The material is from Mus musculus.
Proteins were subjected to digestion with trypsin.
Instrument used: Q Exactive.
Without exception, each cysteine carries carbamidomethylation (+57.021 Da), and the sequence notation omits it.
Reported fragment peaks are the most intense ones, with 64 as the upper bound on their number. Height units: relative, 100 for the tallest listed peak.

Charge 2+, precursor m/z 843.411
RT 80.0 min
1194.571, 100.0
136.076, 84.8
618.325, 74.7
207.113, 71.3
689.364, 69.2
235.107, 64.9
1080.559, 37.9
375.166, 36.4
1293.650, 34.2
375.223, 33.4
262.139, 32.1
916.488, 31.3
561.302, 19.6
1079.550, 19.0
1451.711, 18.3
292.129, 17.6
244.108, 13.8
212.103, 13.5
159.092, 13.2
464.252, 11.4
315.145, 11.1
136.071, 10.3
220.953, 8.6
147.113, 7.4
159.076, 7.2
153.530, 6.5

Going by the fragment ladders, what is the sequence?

Converting the precursor at m/z 843.411 (2+) to neutral mass gives 1684.807 Da.

y fragments, read from the C-terminus, starting with one water and one proton (19.018):
y1 147.113: +128.095 = K
y2 262.139: +115.026 = D
y3 375.223: +113.084 = L/I
y4 561.302: +186.079 = W
y5 618.325: +57.023 = G
y6 689.364: +71.039 = A
y8 916.488: +227.124 = a gap that could be A + R, or L/I + N, or Q + V
y9 1079.550: +163.062 = Y
y10 1194.571: +115.021 = D
y11 1293.650: +99.079 = V
y13 1451.711: +158.061 = a gap that could be A + S, or G + T
Delta mass, final y ion to intact peptide (MH+): 234.10 = a gap that could be A + Y, or F + S, or H + P

b ladder, starting at 1.007 for a proton, read from the N-terminus:
b2 235.107: +234.100 = a gap that could be A + Y, or F + S, or H + P
b3 292.129: +57.022 = G

Across the two ladders, b 292.129 to the complement of y 1293.650: 101.04 = T

These steps get as far as [234.100]GTVDY[227.124]AGWLDK, leaving the gaps open. Leu and Ile weigh the same, so both are written L.

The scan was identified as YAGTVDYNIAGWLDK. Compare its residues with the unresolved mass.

Gap 234.100 -> YA (234.100)
Gap 227.124 -> NI (227.127)
Whole peptide: calculated 1684.810 Da, measured 1684.807.

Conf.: 99%
Fragment matches: imm Y = 136.076, y1 = 147.113, int. GT = 159.076, imm W = 159.092, a2 = 207.113, b2 = 235.107, int. GW = 244.108, y2 = 262.139, b3 = 292.129, int. AGW = 315.145, b4-H2O = 375.166, y3 = 375.223, y4 = 561.302, y5 = 618.325, y6 = 689.364, y8 = 916.488, y9 = 1079.550, y10 = 1194.571, y11 = 1293.650, y13 = 1451.711